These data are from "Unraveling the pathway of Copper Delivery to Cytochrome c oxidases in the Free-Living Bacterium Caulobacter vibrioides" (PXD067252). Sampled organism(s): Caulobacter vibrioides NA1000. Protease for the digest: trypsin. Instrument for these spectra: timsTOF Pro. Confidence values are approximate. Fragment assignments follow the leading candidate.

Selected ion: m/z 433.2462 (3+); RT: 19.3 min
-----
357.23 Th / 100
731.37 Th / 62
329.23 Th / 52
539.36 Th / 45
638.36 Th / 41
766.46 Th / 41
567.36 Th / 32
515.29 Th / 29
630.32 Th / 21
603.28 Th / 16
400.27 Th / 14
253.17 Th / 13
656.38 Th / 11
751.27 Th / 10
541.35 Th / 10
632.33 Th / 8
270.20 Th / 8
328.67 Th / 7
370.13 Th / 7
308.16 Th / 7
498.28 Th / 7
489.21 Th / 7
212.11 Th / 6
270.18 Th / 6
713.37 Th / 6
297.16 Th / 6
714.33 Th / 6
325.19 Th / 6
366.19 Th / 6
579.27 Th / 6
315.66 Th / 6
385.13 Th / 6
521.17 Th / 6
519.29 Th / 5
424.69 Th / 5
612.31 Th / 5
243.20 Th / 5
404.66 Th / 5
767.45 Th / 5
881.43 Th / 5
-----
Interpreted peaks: y3 +RPK 400.27 | y4 +D 515.29 | y5 +D 630.32 | y5^2+ 315.66 | y6 +T 731.37 | y6^2+ 366.19 | b2 +RL 270.20 | b3 +S 357.23 | b5 +PL 567.36 | y4-NH3 498.28 | y5-H2O 612.31 | y6-H2O 713.37 | y6-NH3 714.33 | b2-NH3 253.17 | b8-NH3 881.43 | a3 329.23 | a5 539.36
Candidates, best first:
1. RLSPLTDDRPK - 99%
Modifications: none; Formula: C55H96N18O18; Calculated mass: 1296.7150 Da; Matched intensity: 64%; From protein: Nucleotidyltransferase family protein (CCNA_01210, A0A0H3C7D9); Protein positions: 16-26; Order taken from the database: R1-L2, P4-L5, R9-K11